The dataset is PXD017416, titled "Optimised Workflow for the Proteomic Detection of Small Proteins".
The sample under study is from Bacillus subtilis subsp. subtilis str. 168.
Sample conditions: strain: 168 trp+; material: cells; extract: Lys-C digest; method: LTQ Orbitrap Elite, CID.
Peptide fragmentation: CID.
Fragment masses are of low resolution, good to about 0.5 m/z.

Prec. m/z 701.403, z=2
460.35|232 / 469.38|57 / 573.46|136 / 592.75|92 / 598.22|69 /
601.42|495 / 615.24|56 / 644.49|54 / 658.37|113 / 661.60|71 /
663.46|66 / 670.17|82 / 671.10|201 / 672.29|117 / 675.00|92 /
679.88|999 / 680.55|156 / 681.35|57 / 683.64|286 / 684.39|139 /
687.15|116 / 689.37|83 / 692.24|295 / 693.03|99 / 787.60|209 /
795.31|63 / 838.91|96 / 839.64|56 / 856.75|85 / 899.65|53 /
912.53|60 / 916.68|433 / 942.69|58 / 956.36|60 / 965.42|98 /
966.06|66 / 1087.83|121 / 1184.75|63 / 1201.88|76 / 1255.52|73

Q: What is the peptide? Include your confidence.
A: SLNK(carb)EDVLSILK
Assignment confidence: 0.90

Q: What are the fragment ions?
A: 460.35 [y4], 469.38 [b4-NH3], 573.46 [y5], 598.22 [b5-NH3], 601.42 [y10^2], 615.24 [b5], 658.37 [y11^2], 692.24 [precursor-H2O^2], 787.60 [y7], 899.65 [y8-NH3], 916.68 [y8], 942.69 [b8], 1087.83 [y9], 1184.75 [y10-NH3], 1201.88 [y10]

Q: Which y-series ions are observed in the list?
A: y4, y5, y7, y8, y9, y10 and y11.

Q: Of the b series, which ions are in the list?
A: b5 and b8.

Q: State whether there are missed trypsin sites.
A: No site was missed.